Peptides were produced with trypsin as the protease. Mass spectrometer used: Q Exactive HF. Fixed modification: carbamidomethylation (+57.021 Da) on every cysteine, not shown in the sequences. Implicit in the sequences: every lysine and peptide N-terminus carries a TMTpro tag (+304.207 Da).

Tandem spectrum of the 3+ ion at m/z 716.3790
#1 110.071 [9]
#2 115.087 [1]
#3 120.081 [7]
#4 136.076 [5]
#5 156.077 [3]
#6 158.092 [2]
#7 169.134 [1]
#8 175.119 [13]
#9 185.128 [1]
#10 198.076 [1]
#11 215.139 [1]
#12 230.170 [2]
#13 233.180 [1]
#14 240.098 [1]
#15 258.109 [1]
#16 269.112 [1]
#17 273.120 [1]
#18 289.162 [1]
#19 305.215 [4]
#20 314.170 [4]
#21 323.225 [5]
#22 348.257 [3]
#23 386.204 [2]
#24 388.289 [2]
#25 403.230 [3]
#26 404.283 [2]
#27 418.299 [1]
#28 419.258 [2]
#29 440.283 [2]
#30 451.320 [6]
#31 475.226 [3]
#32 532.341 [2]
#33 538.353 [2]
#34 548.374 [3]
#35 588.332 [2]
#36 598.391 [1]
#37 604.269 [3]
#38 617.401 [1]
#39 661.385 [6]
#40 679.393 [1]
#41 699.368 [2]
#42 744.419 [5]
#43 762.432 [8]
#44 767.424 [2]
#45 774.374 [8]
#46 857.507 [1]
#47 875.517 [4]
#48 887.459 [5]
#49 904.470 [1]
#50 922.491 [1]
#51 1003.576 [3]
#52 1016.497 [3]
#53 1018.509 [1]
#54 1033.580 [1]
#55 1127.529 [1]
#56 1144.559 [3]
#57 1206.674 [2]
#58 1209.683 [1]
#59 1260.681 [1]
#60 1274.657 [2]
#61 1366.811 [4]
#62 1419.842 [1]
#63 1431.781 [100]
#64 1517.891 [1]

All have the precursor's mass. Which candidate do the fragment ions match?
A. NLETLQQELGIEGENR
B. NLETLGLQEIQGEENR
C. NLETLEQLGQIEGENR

Option A. b and y ions matched to peaks: 15 for A, 8 for B and 9 for C.

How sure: very strong
Interpreted peaks: 175.12 is y1; 774.37 is y7; 762.43 is b4; 661.39 is b3; 887.46 is y8; 744.42 is b4-H2O; 875.52 is b5; 305.22 is tag ion; 604.27 is y5; 1003.58 is b6; 475.23 is y4; 1016.50 is y9; 1144.56 is y10; 532.34 is b2; 419.26 is b1; 158.09 is y1-NH3; 857.51 is b5-H2O; 1260.68 is b8; 289.16 is y2; 1127.53 is y10-NH3